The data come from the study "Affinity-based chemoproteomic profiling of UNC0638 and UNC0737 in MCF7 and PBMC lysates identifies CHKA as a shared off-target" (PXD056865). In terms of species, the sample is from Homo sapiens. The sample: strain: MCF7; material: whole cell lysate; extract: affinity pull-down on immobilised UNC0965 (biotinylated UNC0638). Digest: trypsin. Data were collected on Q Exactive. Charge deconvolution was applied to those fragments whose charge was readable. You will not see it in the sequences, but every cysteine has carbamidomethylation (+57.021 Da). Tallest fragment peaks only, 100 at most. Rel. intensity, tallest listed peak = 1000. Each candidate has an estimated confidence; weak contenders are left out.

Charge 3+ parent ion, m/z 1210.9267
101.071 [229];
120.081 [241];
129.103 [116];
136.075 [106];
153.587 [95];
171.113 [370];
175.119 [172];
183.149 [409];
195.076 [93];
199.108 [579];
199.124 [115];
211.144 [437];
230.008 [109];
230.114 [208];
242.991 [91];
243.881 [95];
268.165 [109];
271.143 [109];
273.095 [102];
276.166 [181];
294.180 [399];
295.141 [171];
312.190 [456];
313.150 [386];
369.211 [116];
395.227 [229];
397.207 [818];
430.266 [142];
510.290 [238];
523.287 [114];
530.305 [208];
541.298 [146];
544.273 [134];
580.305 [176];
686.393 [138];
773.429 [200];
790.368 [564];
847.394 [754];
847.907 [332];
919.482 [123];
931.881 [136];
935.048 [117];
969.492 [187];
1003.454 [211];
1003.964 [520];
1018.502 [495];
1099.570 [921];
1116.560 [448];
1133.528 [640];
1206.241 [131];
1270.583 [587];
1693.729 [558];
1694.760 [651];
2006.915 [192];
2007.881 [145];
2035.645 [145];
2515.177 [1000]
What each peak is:
175.119  y1 +R
530.305  y4 +NLQ
686.393  y6 +GV
773.429  y7 +S
1018.502  y9 +MN
1133.528  y10 +D
1270.583  y11 +H
847.394  y14^2+ +PYY
1003.454  y17^2+ +PSQ
2515.177  y22
199.108  b2 +TP
312.190  b3 +I
541.298  b5 +TQ
969.492  b10
1116.560  b11 +F
294.180  b3-18
395.227  b4-18
523.287  b5-18
580.305  b6-18
171.113  a2
183.149  internal-PI-28
211.144  internal-PI
230.114  internal-TQ
268.165  internal-PIG
295.141  internal-PSQ-18
313.150  internal-PSQ
397.207  internal-PIGE
510.290  internal-PIGEI
101.071  imm Q
120.081  imm F
136.075  imm Y
Possible peptides:
1) TPITQGTGVNFPIGEIPSQPYYHDMNSGVNLQR: probable, 90%
Modifications: none
Chemical formula: C160H244N44O51S
Calculated monoisotopic mass: 3629.7573 Da
Intensity explained: 64%
Backbone bonds with an ion: 14 of 32
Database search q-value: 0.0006
Source protein: Nuclear factor 1 B-type (NFIB, O00712)
Residues: 229-261
Taxon: Homo sapiens
Precursor neutral mass: 3629.758 Da
Order not fixed by the main ion series: T1-P2, T4-Q5, G6-N10, P12-I16, P17-Q19, P20-Y22, M25-N26, G28-V29, N30-Q32